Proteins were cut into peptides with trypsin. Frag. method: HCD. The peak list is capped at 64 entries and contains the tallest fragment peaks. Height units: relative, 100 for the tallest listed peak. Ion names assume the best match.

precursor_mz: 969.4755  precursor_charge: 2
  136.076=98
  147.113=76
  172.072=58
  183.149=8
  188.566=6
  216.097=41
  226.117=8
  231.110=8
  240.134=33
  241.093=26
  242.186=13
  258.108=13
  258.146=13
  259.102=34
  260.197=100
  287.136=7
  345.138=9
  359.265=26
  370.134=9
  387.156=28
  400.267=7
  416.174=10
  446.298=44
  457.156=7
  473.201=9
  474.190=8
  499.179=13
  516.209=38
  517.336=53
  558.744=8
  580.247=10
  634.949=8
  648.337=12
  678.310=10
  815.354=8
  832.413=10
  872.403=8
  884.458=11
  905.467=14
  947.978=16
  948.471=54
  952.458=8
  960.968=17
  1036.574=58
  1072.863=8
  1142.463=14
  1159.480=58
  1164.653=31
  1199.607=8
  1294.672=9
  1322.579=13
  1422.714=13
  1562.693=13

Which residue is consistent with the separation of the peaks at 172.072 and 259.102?
It works out to 87.030, which fits serine (S) (residue mass 87.032).

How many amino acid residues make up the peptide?
The peptide is 18 residues long.

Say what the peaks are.
y1 +K 147.113
y2 +L 260.197
y3 +V 359.265
y4 +S 446.298
y5 +A 517.336
y10 1036.574
y11 +K 1164.653
b2 +[Carbamyl]-GA 172.072
b3 +S 259.102
b4 +Q 387.156
b5 +E 516.209
b11 1159.480
b11++ 580.247
y2-H2O 242.186
b3-H2O 241.093
b4-NH3 370.134
b5-NH3 499.179
b11-NH3 1142.463
a3 231.110
parent-NH3++ 960.968
internal SQ 216.097
internal EK-H2O 240.134
internal QE 258.108
internal EK 258.146
internal ASQ 287.136
internal SQE 345.138
internal ASQE 416.174
immonium Y 136.076

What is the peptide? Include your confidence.
[Carbamyl]-GASQEEEKGAEYVASVLK
How sure: 99%